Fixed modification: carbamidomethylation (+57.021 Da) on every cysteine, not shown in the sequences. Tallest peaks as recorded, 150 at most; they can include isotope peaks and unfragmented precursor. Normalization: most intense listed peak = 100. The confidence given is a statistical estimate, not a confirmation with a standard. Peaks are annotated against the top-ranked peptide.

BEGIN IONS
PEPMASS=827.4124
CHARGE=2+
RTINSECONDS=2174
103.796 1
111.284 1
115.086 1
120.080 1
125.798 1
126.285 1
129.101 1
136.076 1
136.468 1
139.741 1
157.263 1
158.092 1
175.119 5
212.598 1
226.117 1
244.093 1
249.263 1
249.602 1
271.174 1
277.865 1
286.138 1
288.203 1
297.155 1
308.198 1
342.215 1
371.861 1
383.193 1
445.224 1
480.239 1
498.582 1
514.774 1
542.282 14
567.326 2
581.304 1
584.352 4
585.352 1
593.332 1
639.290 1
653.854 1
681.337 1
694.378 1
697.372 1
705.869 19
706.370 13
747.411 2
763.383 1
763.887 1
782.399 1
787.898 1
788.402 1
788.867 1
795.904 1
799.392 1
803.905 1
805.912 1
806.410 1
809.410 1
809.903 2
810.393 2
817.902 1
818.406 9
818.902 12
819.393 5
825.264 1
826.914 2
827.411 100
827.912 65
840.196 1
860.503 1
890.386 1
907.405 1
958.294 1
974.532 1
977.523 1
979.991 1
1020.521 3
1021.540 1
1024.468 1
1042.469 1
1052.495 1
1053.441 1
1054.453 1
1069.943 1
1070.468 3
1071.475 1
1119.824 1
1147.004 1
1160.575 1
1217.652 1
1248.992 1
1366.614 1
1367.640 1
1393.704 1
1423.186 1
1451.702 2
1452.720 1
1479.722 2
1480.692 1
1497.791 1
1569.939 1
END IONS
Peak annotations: y1 at 175.119 | y2 at 288.203 | y5 at 584.352 | y6 at 747.411 | y7 at 860.503 | y8 at 1020.521 | y11++ at 705.869 | y12++ at 763.383 | b2 at 244.093 | b7 at 907.405 | b8 at 1070.468 | b11 at 1366.614 | b12 at 1479.722 | y1-NH3 at 158.092 | y2-NH3 at 271.174 | y3-NH3 at 342.215 | y5-NH3 at 567.326 | y11-NH3 at 1393.704 | b7-NH3 at 890.386 | b8-NH3 at 1053.441 | b10-H2O++ at 639.290 | a12 at 1451.702 | p-H2O++ at 818.406 | p-NH3++ at 818.902 | p++ at 827.411 | int. PQ at 226.117 | int. PQA at 297.155 | F immonium at 120.080 | Y immonium at 136.076 | y5 13C at 585.352 | y11++ 13C at 706.370 | y12++ 13C at 763.887 | p++ 13C at 827.912 | b8-NH3 13C at 1054.453 | b8 13C at 1071.475
ID: QDSFRCLYPQALR
Posterior probability: 0.99
Could also be: nothing close
Monoisotopic mass: 1652.8093 Da | Precursor mass error: +0.6 ppm | Explained intensity: 80% | Bond coverage: 8 of 12 | Neutral mass: 1652.810 Da | Residues whose order the peaks leave open: S3-R5, P9-A11

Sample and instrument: Spectra were acquired by HCD fragmentation. No biological sample was used; the peptides were synthesised.